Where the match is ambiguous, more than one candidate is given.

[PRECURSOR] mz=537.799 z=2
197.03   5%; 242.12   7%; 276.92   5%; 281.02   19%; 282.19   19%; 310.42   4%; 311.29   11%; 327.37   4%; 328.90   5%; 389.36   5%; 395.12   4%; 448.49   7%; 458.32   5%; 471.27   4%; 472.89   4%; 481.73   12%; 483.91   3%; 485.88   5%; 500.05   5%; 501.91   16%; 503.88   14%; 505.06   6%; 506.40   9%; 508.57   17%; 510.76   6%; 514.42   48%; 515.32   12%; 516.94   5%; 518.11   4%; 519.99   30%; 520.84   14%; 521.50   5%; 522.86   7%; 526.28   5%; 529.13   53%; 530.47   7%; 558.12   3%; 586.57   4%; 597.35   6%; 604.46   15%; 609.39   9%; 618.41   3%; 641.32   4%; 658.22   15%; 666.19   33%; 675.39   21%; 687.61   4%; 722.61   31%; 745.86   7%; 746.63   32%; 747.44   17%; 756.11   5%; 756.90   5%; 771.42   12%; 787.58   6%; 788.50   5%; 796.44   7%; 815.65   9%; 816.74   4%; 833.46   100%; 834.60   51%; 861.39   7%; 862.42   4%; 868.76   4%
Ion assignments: no assignments
First choice: not identified
Neutral mass: 1073.583 Da

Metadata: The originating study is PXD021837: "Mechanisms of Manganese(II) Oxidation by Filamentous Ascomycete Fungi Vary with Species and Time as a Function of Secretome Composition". Protein cleavage by trypsin. Spectrometer: LTQ Orbitrap. The fragment scans are low resolution (about ±0.5 m/z).